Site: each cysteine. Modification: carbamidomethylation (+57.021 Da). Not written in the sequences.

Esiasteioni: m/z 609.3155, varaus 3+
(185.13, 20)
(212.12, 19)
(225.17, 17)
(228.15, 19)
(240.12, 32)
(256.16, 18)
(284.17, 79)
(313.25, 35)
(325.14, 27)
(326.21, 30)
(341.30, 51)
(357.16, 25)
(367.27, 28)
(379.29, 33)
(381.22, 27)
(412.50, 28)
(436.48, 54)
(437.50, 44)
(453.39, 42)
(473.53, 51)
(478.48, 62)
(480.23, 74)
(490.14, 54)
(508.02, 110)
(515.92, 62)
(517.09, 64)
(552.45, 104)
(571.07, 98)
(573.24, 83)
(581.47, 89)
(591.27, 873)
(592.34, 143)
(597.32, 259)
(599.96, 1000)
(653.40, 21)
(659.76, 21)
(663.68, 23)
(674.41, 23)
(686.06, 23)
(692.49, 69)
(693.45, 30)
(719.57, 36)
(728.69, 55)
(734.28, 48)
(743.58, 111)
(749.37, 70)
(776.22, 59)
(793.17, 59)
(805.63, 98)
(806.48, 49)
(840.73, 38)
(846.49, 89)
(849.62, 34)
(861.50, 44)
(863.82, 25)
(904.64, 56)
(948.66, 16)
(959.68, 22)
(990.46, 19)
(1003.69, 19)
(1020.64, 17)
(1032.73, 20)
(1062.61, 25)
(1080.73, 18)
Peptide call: [Delta:H(2)C(2)]-SKEHANIGTIGHVDHGK [85%]
Monoisotopic mass: 1824.9231 Da; Intensity explained: 13%; Bonds covered: 7 of 16; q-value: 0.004; From protein: Elongation factor Tu (tuf, A6QEK0); Taxon: Staphylococcus aureus; Measured neutral mass: 1824.925 Da
Marked peaks: 743.58 is b14(2+) | 508.02 is b4 | 846.49 is b8-NH3 | 749.37 is y7 | 692.49 is y6 | 793.17 is y15(2+) | 341.30 is y3 | 674.41 is y6-H2O | 686.06 is b13(2+) | 659.76 is y13(2+) | 1020.64 is y10

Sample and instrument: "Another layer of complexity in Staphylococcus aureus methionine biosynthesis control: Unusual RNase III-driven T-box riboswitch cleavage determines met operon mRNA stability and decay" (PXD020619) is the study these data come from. The material is from Staphylococcus aureus subsp. aureus str. Newman. Sample conditions: strain: Newman; material: cells; medium: chemically defined medium without methionine; treatment: methionine addition after methionine deprivation; dose: 10 mM methionine. Proteins were cut into peptides with trypsin. Fragment m/z values are accurate only to about 0.5.